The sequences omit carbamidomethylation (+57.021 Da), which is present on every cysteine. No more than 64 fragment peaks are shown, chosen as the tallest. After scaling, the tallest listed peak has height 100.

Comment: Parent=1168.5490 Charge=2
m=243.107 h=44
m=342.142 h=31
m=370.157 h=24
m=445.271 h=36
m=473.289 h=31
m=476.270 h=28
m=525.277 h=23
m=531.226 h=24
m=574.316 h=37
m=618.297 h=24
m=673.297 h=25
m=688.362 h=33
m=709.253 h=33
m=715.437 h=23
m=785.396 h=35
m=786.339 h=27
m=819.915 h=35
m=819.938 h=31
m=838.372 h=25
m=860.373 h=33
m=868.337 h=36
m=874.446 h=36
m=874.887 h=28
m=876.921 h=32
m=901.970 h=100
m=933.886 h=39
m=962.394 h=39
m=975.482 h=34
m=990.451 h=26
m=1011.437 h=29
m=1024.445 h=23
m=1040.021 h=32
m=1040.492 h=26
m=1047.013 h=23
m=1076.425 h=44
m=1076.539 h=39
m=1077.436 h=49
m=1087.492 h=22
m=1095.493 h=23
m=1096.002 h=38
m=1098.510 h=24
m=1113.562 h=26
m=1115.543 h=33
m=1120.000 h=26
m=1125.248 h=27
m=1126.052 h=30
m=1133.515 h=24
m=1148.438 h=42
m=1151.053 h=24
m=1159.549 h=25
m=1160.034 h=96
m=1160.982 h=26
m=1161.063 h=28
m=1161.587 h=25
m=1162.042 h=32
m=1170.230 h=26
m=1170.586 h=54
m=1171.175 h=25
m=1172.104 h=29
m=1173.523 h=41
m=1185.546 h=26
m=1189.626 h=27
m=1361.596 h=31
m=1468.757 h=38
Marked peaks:
445.271 y4
574.316 y5
688.362 y6
819.938 y15²⁺
868.337 b7
874.446 y7
975.482 y8
1076.425 b9
1076.539 y9
1077.436 b9+i
1095.493 b19²⁺
1096.002 b19²⁺+i
1159.549 precursor-H2O²⁺
1160.034 precursor-NH3²⁺
1189.626 y10
1361.596 b12
1468.757 y13
Match: VCCDYGLHAAITTWNEQVAK, confident, 99%
Chemical formula: C101H154N28O32S2
Precursor mass error: +4.7 ppm
Bonds covered: 11 of 19
Stretches of unproven order: V1-Y5, G6-L7, H8-A9, Q17-A19

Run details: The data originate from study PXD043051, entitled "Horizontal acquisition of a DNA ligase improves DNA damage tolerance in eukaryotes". Sample species: Adineta vaga. Conditions of this sample: material: whole animal soluble protein extract. Cleaved with trypsin. For these measurements the instrument was timsTOF Pro.